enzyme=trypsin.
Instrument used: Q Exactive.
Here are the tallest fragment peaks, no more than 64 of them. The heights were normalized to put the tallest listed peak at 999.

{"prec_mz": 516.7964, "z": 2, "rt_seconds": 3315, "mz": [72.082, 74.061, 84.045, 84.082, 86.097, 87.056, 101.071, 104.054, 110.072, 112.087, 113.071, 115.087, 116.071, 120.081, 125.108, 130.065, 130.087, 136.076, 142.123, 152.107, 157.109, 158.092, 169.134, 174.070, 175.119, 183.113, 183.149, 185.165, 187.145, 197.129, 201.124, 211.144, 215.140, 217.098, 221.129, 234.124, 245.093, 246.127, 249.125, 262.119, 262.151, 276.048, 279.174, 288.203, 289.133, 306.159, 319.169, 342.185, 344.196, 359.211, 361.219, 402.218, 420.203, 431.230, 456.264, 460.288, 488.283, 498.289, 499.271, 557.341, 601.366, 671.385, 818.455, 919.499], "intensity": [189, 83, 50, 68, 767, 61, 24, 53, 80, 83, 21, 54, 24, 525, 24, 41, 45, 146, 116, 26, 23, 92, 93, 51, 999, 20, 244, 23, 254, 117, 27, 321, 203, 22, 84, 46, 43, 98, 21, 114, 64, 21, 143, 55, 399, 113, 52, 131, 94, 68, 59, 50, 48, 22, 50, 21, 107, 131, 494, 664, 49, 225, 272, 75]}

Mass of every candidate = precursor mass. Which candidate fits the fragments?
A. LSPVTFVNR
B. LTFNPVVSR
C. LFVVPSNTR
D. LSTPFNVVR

Answer: B

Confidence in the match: confident
Ions assigned: 72.082 immonium V, 74.061 immonium T, 86.097 immonium L/I, 87.056 immonium N, 112.087 immonium R-NH3, 120.081 immonium F, 157.109 y1-H2O, 158.092 y1-NH3, 175.119 y1, 187.145 a2, 197.129 b2-H2O, 215.140 b2, 221.129 int TF-CO, 234.124 int FN-CO, 249.125 int TF, 262.119 int FN, 262.151 y2, 279.174 y5 2+, 344.196 b3-H2O, 361.219 y3, 460.288 y4, 557.341 y5, 671.385 y6, 818.455 y7, 919.499 y8